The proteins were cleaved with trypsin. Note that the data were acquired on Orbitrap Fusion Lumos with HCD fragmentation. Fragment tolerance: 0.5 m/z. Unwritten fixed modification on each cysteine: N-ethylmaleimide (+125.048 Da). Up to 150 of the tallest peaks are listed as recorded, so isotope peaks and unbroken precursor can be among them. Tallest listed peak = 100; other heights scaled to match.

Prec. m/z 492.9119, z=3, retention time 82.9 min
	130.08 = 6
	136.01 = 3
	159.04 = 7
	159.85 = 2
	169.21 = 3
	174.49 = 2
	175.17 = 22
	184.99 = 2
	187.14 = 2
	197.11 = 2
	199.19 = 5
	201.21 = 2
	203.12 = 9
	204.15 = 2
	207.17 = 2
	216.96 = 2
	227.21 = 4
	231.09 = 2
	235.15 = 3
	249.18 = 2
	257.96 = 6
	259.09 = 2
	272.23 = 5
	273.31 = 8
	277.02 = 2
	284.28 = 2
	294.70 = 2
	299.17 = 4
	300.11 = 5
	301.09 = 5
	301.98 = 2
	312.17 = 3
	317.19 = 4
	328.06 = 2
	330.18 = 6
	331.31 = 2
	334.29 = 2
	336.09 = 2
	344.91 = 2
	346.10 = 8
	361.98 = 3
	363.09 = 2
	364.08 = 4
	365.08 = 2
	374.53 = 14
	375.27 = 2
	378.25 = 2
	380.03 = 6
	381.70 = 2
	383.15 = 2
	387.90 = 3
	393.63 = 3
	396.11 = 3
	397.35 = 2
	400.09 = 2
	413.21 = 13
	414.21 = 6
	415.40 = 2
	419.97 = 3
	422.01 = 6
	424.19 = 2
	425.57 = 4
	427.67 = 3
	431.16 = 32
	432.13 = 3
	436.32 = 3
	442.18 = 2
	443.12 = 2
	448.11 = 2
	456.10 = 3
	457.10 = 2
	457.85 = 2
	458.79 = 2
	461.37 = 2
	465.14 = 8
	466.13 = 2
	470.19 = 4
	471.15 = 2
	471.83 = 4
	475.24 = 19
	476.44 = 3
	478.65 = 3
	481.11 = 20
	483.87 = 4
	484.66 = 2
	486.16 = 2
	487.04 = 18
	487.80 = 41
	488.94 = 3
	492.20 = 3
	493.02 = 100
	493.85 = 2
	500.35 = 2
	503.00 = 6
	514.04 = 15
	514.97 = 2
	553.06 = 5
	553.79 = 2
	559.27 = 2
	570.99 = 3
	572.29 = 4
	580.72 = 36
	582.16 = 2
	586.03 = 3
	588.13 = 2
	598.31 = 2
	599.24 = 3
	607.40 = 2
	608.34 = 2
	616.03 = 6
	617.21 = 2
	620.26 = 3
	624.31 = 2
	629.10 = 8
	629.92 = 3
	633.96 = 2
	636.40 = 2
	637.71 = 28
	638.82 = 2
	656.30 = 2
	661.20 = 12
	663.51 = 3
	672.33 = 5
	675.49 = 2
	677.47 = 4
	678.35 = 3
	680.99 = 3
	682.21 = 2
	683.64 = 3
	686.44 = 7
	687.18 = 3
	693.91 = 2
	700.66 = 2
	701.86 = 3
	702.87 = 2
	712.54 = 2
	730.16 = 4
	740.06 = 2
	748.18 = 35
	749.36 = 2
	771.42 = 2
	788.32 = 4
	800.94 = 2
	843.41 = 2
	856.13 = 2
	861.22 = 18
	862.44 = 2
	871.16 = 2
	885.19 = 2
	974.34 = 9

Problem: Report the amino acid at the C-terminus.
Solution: The residue is arginine (R).

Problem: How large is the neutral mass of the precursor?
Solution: Take the m/z, subtract 1.00728, multiply what remains by 3, and you get 1475.714 Da.

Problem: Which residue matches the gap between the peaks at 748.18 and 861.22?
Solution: The observed gap, 113.04, agrees with the residue mass of leucine or isoleucine (L/I), 113.08.

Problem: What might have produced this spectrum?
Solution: DSNWLLSFTTHR
Estimated probability: 99%

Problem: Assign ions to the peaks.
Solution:
487.80: y8^2
580.72: y9^2
748.18: y6
431.16: y7^2
637.71: y10^2
175.17: y1
861.22: y7
487.04: prec-18^3
514.04: y4
374.53: y6^2
413.21: y3
661.20: y5
974.34: y8
159.04: imm. W
503.00: b4
616.03: b5
672.33: y11-18^2
425.57: y10^3
514.97: y4+i
749.36: y6+i
617.21: b5+i

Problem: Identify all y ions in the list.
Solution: y1, y3, y4, y5, y6, y7, y8, y9 and y10.

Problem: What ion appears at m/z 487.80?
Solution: Ion: y8^2. m/z: 487.80. Corresponds to the last 8 residues (LLSFTTHR), charge 2+.

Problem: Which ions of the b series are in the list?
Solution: b4 and b5.

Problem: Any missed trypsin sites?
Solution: No site was missed.